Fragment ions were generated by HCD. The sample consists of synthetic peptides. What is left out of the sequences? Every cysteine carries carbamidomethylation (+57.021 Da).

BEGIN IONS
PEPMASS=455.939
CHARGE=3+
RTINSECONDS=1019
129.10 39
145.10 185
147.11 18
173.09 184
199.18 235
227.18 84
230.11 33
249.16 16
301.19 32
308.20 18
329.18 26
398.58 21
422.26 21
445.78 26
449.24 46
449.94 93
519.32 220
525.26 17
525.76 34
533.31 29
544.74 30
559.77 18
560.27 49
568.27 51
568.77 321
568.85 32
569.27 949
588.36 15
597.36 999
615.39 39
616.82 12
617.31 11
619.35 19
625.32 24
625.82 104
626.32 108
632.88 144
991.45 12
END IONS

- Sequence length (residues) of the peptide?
  The peptide has 12 residues.

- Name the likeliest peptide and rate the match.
  TAGVFFKPSKRK - secure

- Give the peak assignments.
  147.11 (y1), 615.39 (y5), 308.20 (y5^2), 445.78 (y7^2), 519.32 (y8^2), 568.85 (y9^2), 597.36 (y10^2), 398.58 (y10^3), 632.88 (y11^2), 422.26 (y11^3), 173.09 (b2), 230.11 (b3), 329.18 (b4), 129.10 (y1-H2O), 588.36 (y10-H2O^2), 145.10 (a2), 301.19 (a4), 449.94 (parent-H2O^3)